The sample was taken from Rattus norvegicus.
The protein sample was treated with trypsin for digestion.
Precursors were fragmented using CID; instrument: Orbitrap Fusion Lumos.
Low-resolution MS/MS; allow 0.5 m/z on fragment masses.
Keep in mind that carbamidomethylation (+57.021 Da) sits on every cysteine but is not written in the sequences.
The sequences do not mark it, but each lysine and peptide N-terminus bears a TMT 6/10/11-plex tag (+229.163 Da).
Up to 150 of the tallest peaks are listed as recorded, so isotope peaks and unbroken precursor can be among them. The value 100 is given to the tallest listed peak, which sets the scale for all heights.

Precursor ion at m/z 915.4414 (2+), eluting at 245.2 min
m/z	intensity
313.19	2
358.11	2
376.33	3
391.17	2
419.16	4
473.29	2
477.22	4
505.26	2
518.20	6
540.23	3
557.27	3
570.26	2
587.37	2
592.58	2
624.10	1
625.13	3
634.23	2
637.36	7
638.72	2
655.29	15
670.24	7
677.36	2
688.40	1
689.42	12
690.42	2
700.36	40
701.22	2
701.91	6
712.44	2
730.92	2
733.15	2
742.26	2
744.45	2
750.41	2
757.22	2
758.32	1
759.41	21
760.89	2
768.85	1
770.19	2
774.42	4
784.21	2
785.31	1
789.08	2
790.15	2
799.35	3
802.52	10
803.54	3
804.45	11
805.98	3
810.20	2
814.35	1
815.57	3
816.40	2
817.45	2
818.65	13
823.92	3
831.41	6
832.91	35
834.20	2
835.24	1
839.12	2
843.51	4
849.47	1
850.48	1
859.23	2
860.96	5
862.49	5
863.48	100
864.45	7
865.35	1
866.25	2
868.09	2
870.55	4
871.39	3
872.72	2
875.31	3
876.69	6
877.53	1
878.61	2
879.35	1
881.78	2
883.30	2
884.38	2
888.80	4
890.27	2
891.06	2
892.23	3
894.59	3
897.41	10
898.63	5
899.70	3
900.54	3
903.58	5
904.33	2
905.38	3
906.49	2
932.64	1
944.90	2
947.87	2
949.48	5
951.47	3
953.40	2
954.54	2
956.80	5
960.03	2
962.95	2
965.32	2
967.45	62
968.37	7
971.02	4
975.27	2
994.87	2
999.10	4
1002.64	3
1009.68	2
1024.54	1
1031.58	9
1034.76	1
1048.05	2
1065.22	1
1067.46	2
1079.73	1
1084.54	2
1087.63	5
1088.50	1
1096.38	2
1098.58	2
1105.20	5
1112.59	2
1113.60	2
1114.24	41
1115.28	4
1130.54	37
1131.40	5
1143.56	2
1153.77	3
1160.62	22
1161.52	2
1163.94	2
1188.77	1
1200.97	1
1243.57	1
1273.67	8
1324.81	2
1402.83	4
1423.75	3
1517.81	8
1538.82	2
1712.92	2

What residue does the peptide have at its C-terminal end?
The residue is phenylalanine (F).

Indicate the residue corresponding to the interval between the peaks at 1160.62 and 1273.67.
gap=113.05; residue=leucine or isoleucine (L/I); residue mass=113.08

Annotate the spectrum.
y2 +FF: 313.19
y4 +ED: 557.27
y6 +EL: 799.35
y7 +A: 870.55
y8 +P: 967.45
y9 +Y: 1130.54
b3 +GGE: 473.29
b4 +N: 587.37
b5 +I: 700.36
b6 +Y: 863.48
b8 +PA: 1031.58
b9 +E: 1160.62
b10 +L: 1273.67
b11 +E: 1402.83
b12 +D: 1517.81
y4-17: 540.23
y8-18: 949.48
y9-18: 1112.59
b4-17: 570.26
b5 M+1: 701.22
b6 M+1: 864.45
y7 M+1: 871.39
y8 M+1: 968.37
y9-18 M+1: 1113.60
y9 M+1: 1131.40
b9 M+1: 1161.52

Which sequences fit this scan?
- GGENIYPAELEDFF - 99%

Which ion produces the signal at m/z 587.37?
The ion observed at m/z 587.37 is b4. It represents the first 4 residues (GGEN), charge 1+.

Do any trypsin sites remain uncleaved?
Missed cleavages: none.

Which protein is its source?
Medium-chain acyl-CoA ligase ACSF2, mitochondrial (Acsf2, Q499N5), residues 516 to 529; number of other genes with the same peptide: 1.